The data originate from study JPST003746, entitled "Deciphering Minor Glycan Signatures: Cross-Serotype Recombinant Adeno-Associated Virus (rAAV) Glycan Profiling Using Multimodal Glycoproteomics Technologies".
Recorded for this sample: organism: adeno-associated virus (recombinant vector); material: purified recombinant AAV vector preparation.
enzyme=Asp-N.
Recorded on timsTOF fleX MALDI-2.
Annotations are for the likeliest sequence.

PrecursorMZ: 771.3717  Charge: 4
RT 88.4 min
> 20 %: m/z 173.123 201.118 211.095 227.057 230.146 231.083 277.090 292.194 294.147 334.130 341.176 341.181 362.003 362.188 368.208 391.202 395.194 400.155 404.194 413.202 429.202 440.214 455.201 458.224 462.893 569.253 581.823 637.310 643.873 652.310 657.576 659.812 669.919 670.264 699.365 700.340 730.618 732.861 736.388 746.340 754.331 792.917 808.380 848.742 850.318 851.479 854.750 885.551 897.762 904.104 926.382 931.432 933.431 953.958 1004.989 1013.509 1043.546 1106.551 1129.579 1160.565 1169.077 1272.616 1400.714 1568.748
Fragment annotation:
294.147	y2
732.861	y11^2
953.958	y15^2
1169.077	y19^2
746.340	b6
754.331	y6-64
1400.714	y11-64
1160.565	y19-17^2
569.253	b5-64
Candidate: DLEM(ox)QIESLTEELAYLKKNHEEEM(ox)K
Reliability: low
Not ruled out: none found
Measured neutral mass: 3081.458 Da